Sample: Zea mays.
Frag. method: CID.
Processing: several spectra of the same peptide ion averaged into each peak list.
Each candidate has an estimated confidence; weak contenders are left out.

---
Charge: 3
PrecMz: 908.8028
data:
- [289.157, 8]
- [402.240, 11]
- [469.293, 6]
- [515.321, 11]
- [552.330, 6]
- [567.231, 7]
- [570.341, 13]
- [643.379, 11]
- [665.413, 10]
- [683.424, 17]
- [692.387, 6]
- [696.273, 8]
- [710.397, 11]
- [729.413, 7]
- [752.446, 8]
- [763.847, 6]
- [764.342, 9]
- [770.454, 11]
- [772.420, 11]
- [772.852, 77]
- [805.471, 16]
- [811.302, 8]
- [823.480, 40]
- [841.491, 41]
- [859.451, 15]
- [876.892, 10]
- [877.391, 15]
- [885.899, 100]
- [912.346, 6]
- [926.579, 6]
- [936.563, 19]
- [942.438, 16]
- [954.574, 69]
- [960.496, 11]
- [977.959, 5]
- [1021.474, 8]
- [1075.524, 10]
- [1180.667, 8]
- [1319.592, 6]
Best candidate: IILETLSAIPEPQDEDTSEQLLNR
Match probability: 99%
Modifications: none; Matched intensity: 92%; Bonds covered: 16 of 23
Peak annotations:
mz,ion
289.157,y2 +NR
402.240,y3 +L
515.321,y4 +L
643.379,y5 +Q
772.420,y6 +E
859.451,y7 +S
960.496,y8 +T
1075.524,y9 +D
1319.592,y11 +DE
772.852,y13^2 +PQ
885.899,y15^2 +PE
942.438,y16^2 +I
977.959,y17^2 +A
1021.474,y18^2 +S
469.293,b4
570.341,b5 +T
683.424,b6 +L
770.454,b7 +S
841.491,b8 +A
954.574,b9 +I
1180.667,b11 +PE
763.847,y13-18^2
764.342,y13-17^2
876.892,y15-18^2
877.391,y15-17^2
552.330,b5-18
665.413,b6-18
752.446,b7-18
823.480,b8-18
936.563,b9-18
926.579,a9
567.231,internal PEPQD
696.273,internal PEPQDE